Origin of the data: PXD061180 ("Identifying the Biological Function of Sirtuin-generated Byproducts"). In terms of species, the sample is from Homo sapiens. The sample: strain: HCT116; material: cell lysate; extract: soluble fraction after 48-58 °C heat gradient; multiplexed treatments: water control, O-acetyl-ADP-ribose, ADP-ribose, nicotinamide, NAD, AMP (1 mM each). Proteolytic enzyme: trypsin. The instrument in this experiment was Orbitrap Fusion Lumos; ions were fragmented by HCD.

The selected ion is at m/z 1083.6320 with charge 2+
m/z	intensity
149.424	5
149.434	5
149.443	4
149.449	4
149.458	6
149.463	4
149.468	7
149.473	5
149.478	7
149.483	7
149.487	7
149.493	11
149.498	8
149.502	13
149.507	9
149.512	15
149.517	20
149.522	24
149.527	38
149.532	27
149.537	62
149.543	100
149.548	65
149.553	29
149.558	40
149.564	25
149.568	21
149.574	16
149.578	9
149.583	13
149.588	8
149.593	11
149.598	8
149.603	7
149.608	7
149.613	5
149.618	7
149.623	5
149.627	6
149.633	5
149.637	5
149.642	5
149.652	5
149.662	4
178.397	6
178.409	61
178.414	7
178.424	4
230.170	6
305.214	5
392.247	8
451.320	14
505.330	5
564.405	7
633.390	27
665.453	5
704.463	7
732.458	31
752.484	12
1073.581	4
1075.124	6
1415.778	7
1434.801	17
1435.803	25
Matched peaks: [(451.32, "y1"), (564.41, "y2"), (665.45, "y3"), (752.48, "y4"), (1434.80, "y10"), (392.25, "b1"), (505.33, "b2"), (633.39, "b3"), (732.46, "b4"), (1073.58, "b7"), (704.46, "a4"), (1075.12, "precursor-NH3++"), (305.21, "cleaved tag"), (1435.80, "y10 isotope")]
Match: (tmtpro)-SLQVPEDELVSTLK(tmtpro)
ID confidence: strong, 90%
Modifications: a TMTpro tag on the N-terminus and a TMTpro tag on K14 | Elemental formula: C84[13C]14H166N18[15N]4O31 | Monoisotopic mass: 2165.2440 Da | Matched intensity: 18% | Bond coverage: 9 of 13 | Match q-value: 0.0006 | Organism: Homo sapiens | Order taken from the database: P5-D7, E8-V10